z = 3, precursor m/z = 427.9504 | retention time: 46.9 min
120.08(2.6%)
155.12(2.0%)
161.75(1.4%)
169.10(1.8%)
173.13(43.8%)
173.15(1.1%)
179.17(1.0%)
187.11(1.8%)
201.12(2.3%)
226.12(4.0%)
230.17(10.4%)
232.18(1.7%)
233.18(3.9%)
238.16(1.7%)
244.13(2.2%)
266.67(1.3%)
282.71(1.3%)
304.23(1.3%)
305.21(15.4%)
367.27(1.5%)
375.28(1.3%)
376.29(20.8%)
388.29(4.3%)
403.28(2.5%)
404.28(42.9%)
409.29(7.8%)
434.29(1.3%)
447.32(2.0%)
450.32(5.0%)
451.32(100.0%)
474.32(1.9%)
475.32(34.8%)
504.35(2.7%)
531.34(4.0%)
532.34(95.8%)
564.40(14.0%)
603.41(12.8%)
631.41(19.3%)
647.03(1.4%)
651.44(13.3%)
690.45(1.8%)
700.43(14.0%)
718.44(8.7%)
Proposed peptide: [+304.2071]-VAGVSLK[+304.2071]
Probability: 50%
Lower-ranked matches: [+304.2071]-VAGSVLK[+304.2071] (25%)
The peaks leave doubt about the order of one residue pair.
Ion assignments for the first candidate: [(169.10, "VS-H2O internal"), (173.13, "SL-CO internal"), (187.11, "VS internal"), (201.12, "SL internal"), (226.12, "GVS-H2O internal"), (244.13, "GVS internal"), (282.71, "y2^2"), (305.21, "whole tag"), (376.29, "a1"), (404.28, "b1"), (434.29, "y1-NH3"), (447.32, "a2"), (451.32, "y1"), (475.32, "b2"), (504.35, "a3"), (532.34, "b3"), (564.40, "y2"), (603.41, "a4"), (631.41, "b4"), (651.44, "y3"), (690.45, "a5"), (700.43, "b5-H2O"), (718.44, "b5")]

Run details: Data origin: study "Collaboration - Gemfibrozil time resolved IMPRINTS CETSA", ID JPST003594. The sample was obtained from Homo sapiens. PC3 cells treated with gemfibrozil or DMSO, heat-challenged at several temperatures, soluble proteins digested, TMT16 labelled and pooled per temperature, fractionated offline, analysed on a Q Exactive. Sample conditions: strain: PC3; fraction: 18. Digestion enzyme: trypsin. For these measurements the instrument was Q Exactive and fragmentation was done by HCD.